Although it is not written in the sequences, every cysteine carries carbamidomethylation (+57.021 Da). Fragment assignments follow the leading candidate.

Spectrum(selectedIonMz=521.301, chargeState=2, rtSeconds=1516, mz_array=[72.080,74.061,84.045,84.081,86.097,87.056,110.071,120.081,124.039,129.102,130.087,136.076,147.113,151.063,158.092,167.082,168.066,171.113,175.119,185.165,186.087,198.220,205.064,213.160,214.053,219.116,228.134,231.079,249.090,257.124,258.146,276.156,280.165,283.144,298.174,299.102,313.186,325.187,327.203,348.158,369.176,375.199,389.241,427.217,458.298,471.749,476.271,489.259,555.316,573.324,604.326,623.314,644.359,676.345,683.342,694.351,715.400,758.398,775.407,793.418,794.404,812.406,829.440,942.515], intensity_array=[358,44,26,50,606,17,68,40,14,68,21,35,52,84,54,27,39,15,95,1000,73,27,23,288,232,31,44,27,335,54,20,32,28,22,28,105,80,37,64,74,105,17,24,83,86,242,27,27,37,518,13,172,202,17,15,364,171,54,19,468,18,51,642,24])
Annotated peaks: 147.113 is y1, 276.156 is y2, 389.241 is y3, 476.271 is y4, 573.324 is y5, 644.359 is y6, 715.400 is y7, 829.440 is y8, 942.515 is y9, 213.160 is b2, 327.203 is b3, 129.102 is y1-H2O, 130.087 is y1-NH3, 258.146 is y2-H2O, 555.316 is y5-H2O, 812.406 is y8-NH3, 185.165 is a2, 158.092 is int(NA-CO), 186.087 is int(NA), 228.134 is int(IN), 257.124 is int(NAA), 280.165 is int(PSL-H2O), 298.174 is int(PSL), 427.217 is int(PSLE), 72.080 is immonium V, 84.045 is immonium E-H2O, 84.081 is immonium K-NH3, 86.097 is immonium L/I, 87.056 is immonium N
Sequences that fit:
1. VINAAPSLEK (0.99)
Elemental formula: C46H80N12O15 | Backbone bonds with an ion: 9 of 9 | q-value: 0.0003 | From protein: Uncharacterized protein (SMACR_00469, A0A8S8ZZE9) | Residues: 37-46 | Taxon: Sordaria macrospora | Measured neutral mass: 1040.587 Da
Likely co-fragmented peptide: TM(+15.99)VATFAER [z=2] - 175.119 is y1, 249.090 is b2, 348.158 is b3, 375.199 is y3, 623.314 is y5, 694.351 is y6, 793.418 is y7

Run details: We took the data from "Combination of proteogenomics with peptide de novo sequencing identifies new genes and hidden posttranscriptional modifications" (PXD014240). Sample origin: Sordaria macrospora. The sample: strain: R19027 (wild type); genotype: wild type; genome: PRJNA391581; material: mycelium; time: 7 days; medium: BMM liquid medium; method: trypsin digestion, pH 8. Digestion enzyme: trypsin.